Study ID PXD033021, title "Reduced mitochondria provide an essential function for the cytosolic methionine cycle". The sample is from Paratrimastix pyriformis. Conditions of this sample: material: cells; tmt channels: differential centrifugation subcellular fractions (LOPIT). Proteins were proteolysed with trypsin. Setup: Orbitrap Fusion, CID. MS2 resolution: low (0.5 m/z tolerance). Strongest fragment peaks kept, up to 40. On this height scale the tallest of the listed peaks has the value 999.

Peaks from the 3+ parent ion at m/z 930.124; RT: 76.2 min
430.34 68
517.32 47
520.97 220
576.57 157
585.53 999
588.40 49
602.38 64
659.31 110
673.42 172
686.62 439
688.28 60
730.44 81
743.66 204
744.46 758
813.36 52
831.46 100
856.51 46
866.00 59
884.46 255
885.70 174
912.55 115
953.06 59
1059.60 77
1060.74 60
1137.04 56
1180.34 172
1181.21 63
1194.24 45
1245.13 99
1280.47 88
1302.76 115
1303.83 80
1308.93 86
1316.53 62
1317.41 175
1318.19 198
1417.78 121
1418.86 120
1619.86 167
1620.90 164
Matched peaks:
- 688.28: y7
- 884.46: y9 +PV
- 520.97: y10^2+ +R
- 585.53: y11^2+ +E
- 686.62: y13^2+ +SD
- 1137.04: y22^2+
- 1180.34: y23^2+ +S
- 430.34: b2 +(tmt)-AE
- 517.32: b3 +S
- 588.40: b4 +A
- 659.31: b5 +A
- 730.44: b6 +A
- 831.46: b7 +T
- 1059.60: b9 +VE
- 1302.76: b11 +QD
- 1417.78: b12 +D
- 1619.86: b14 +SD
- 953.06: b16^2+ +ER
- 1194.24: b21^2+
- 856.51: y16-H2O^2+
- 813.36: b7-H2O
- 912.55: b8-H2O
- 1060.74: b9 isotope
- 1303.83: b11 isotope
- 1418.86: b12 isotope
- 1620.90: b14 isotope
Best candidate: (tmt)-AESAAATVEQDDSDERPVASQLGGR (confidence 99%)
Modified residues: a TMT 6/10/11-plex tag on the N-terminus | Chemical formula: C110[13C]4H187N34[15N]O46 | Calculated mass: 2787.3474 Da | Share of listed intensity explained: 62% | Bond coverage: 14 of 24 | Protein's organism: Paratrimastix pyriformis